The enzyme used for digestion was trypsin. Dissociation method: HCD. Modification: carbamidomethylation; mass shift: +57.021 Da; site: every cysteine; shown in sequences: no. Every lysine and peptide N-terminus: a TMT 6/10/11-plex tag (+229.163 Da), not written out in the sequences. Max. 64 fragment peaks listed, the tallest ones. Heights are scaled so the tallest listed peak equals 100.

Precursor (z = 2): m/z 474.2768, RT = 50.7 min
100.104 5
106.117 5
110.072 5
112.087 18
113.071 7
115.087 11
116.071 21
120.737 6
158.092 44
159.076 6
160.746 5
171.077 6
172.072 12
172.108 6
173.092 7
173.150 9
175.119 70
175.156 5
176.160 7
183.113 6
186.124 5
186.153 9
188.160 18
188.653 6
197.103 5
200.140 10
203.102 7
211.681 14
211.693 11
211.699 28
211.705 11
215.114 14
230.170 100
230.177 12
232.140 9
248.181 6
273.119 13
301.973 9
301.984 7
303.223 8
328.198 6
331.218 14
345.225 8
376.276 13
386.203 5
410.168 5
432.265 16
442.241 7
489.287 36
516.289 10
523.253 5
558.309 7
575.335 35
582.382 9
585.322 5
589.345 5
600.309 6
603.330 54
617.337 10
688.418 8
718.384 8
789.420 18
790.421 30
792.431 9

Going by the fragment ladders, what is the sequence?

Precursor record: m/z 474.2768 | charge 2+ | neutral mass 946.539 Da.

The y ladder begins at 19.018 (water plus a proton) and is read from the C-terminus:
y1 175.119: +156.101 = R
y2 232.140: +57.021 = G
y3 345.225: +113.085 = L/I
y5 516.289: +171.064 = tentatively G + N, order unknown
y6 617.337: +101.048 = T
Spacing between the final y ion and MH+: 330.21 = T with the terminal +229.16

With a proton (1.007) as the starting point, the b ladder from the N-terminus reads:
b1 331.218: +330.211 = T with the terminal +229.16
b2 432.265: +101.047 = T
b3 489.287: +57.022 = G
b4 603.330: +114.043 = N
MH+ minus water minus the last b ion: 326.21 = an unresolved gap

Spectrum assigned to TTGNLGR (calc. 946.540 Da). These steps cannot tell L from I.

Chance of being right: 99%
Fragment ions: {"imm. R-NH3": 112.09, "y(1)-NH3": 158.09, "y(1)": 175.12, "y(2)-NH3": 215.11, "whole tag": 230.17, "y(2)": 232.14, "internal-TGN": 273.12, "a(1)": 303.22, "y(3)-NH3": 328.20, "b(1)": 331.22, "y(3)": 345.23, "internal-TGNL": 386.20, "b(2)": 432.27, "y(4)-NH3": 442.24, "b(3)": 489.29, "y(5)": 516.29, "a(4)": 575.34, "b(4)-H2O": 585.32, "y(6)-NH3": 600.31, "b(4)": 603.33, "y(6)": 617.34}